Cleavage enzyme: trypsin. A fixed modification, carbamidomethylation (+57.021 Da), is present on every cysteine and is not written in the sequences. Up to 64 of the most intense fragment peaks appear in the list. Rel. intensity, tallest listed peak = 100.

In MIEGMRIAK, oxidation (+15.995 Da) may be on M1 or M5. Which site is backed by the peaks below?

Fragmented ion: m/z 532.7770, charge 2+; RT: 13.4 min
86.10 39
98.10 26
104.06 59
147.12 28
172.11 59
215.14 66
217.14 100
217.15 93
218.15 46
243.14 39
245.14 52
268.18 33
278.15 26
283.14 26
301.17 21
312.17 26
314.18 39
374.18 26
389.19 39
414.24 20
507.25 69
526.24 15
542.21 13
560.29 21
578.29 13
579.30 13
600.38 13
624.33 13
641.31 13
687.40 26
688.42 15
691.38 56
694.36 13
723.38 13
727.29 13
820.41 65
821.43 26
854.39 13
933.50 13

b2 at 245.14, y6 at 691.38 and y7 at 820.41 will fit M5 but will not fit M1. So it is M5: MIEGM(ox)RIAK.

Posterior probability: 0.99
Annotated peaks: 147.12 [y1], 217.14 [a2], 218.15 [y2], 245.14 [b2], 374.18 [b3], 691.38 [y6], 820.41 [y7], 933.50 [y8]